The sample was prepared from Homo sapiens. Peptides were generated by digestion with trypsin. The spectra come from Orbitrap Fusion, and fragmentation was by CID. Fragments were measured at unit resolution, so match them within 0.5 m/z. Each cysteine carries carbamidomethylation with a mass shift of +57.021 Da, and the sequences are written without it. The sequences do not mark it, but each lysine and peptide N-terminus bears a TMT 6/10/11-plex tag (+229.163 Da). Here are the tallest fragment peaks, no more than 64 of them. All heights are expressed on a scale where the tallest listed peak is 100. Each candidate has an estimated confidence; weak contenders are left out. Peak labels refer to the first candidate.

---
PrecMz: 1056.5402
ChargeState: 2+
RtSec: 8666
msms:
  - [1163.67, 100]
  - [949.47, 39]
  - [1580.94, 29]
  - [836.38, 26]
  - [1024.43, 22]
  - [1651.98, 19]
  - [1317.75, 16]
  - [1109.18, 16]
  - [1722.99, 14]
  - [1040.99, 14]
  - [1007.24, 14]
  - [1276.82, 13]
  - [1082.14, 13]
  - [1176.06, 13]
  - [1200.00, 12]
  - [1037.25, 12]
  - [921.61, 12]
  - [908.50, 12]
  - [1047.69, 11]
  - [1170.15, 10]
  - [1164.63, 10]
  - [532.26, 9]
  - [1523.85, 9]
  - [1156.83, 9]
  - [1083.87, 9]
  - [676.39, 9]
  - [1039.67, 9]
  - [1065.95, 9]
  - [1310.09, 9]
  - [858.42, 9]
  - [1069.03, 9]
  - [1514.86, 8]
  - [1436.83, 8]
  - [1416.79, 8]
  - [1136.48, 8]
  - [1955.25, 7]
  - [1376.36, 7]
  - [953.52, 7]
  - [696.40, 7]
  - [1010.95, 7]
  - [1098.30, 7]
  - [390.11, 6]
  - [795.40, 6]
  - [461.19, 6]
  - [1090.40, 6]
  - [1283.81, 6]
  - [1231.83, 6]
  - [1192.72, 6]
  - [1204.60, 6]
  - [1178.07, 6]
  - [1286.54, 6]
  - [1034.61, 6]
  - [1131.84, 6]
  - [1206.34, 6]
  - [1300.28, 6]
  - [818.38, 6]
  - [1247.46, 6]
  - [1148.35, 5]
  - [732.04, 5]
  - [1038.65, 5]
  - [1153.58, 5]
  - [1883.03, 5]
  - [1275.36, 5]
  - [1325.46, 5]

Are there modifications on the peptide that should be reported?
None.

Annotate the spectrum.
m/z 696.40: y6
m/z 795.40: y7
m/z 908.50: y8
m/z 1163.67: y11
m/z 1276.82: y12
m/z 1436.83: y13
m/z 1523.85: y14
m/z 1580.94: y15
m/z 1651.98: y16
m/z 1722.99: y17
m/z 461.19: b2
m/z 532.26: b3
m/z 676.39: b5
m/z 836.38: b6
m/z 949.47: b7
m/z 1204.60: b10
m/z 1317.75: b11
m/z 1416.79: b12
m/z 818.38: b6-H2O
m/z 921.61: a7
m/z 1047.69: precursor-H2O(2+)
m/z 1164.63: y11 M+1

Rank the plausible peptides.
1. CAAGSCIPSAIVSFTVSR (confident, 99%)

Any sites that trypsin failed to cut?
No site was missed.

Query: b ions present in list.
b2, b3, b5, b6, b7, b10, b11 and b12.